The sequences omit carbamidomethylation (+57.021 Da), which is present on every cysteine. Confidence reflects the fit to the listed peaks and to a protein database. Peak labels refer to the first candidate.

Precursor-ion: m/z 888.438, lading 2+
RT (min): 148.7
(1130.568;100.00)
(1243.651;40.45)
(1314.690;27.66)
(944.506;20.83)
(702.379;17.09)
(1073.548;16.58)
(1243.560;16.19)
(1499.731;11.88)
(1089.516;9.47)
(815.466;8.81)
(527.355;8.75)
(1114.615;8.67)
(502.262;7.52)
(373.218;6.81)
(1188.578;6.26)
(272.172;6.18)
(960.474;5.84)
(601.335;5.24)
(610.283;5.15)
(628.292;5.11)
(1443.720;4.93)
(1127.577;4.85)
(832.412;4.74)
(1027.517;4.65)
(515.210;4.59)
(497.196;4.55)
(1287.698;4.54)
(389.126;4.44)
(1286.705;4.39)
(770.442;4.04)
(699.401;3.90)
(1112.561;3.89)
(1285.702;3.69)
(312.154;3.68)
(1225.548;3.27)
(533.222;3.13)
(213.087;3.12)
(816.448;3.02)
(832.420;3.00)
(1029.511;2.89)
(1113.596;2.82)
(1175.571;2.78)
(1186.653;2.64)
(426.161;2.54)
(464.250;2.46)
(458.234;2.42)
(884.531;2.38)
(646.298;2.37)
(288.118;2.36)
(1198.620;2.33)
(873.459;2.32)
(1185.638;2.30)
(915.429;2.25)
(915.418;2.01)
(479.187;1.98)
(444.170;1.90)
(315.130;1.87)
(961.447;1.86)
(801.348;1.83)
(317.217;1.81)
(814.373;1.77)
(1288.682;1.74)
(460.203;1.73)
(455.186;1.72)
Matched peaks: y7 (702.38), y10 +GGG (873.46), y12 +ES (1089.52), y13 +V (1188.58), y16 +PDV (1499.73), b9 (960.47)
Proposed sequence: LYPDVVESGGGEGAANIK (0.50)
Measured neutral mass: 1774.861 Da

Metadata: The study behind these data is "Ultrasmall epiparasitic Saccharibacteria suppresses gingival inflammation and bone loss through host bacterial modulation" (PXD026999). Source organism: Schaalia odontolytica. Sample conditions: material: cell wall; medium: brain heart infusion (BHI) broth; time: 24 h growth; extract: mutanolysin-released cell wall proteins. Cleaved with trypsin. Instrument | Orbitrap Fusion.